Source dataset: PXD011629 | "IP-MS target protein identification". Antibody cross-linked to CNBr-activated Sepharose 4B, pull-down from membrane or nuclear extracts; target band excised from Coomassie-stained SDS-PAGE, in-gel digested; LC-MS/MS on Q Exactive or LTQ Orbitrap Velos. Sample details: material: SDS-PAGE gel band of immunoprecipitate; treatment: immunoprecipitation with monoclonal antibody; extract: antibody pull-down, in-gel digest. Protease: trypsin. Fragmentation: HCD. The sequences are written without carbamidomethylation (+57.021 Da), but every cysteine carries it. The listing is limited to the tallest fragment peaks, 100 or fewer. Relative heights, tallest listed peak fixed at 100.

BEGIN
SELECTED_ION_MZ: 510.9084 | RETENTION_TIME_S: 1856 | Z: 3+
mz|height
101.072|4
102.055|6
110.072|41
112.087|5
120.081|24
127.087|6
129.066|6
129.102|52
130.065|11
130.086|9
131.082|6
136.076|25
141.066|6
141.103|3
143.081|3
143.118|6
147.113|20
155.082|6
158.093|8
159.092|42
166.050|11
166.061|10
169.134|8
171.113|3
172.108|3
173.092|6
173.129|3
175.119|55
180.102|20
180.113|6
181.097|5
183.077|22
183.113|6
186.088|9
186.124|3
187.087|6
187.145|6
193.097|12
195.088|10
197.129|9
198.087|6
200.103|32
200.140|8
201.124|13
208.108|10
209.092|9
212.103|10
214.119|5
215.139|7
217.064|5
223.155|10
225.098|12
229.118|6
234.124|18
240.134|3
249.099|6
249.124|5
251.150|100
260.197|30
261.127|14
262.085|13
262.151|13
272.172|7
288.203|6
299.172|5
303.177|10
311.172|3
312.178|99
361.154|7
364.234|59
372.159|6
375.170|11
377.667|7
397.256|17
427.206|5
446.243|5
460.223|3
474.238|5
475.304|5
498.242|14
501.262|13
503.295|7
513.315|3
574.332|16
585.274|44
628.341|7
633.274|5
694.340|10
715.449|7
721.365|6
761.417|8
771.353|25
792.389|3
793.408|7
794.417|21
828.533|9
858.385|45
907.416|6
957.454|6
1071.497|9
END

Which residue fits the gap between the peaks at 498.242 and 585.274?
Observed difference: 87.032. Matching residue: serine (S). Residue mass: 87.032.

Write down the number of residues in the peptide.
13 amino acid residues.

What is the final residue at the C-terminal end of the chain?
Arginine [R].

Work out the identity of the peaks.
| m/z | ion |
|---|---|
| 101.072 | immonium Q |
| 110.072 | immonium H |
| 112.087 | immonium R-NH3 |
| 158.093 | y1-NH3 |
| 159.092 | immonium W |
| 172.108 | a2 |
| 175.119 | y1 |
| 183.077 | b2-NH3 |
| 200.103 | b2 |
| 312.178 | y2 |
| 361.154 | internal M(+15.99)NV |
| 375.170 | internal IM(+15.99)N |
| 377.667 | y6-NH3²⁺ |
| 427.206 | y3 |
| 460.223 | b4 |
| 474.238 | internal IM(+15.99)NV |
| 498.242 | y4 |
| 585.274 | y5 |
| 771.353 | y6 |
| 858.385 | y7 |
| 957.454 | y8 |
| 1071.497 | y9 |

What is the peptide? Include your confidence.
AQIM(+15.99)NVSWSADHR
How sure: very strong

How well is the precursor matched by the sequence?
With a calculated m/z of 510.9088, the error comes to -0.7 ppm.

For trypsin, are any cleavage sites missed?
None present.

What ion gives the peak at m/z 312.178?
At m/z 312.178: y2, corresponding to the last 2 residues (HR), charge 1+.